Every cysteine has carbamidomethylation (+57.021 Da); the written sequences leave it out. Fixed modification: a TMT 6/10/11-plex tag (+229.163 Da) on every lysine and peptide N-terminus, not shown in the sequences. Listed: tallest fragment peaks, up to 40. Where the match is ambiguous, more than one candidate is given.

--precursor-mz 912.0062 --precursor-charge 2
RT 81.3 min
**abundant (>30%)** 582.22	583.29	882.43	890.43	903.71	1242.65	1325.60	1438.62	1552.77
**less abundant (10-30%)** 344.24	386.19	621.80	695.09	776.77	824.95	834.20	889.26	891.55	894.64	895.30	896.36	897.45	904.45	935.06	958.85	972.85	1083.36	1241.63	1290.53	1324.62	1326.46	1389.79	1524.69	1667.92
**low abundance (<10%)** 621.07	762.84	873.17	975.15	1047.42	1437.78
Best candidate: RIPQSTLSEFYPR 98%
PTMs: only the fixed ones | Theoretical neutral mass: 1821.9940 Da | Precursor error: +2.1 ppm | Explained intensity: 18% | Protein match: V-type proton ATPase subunit B, brain isoform (ATP6V1B2, P21281) | Species: Homo sapiens | Neutral mass: 1821.998 Da
Assignments: y4 (582.22), y11 (1324.62), y12 (1437.78), b1 (386.19), b9 (1241.63), b10 2+ (695.09), b12 2+ (824.95)

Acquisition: The sample material stems from Homo sapiens. The digest was prepared with trypsin. These are CID spectra acquired on Orbitrap Fusion. Fragments were measured at unit resolution, so match them within 0.5 m/z.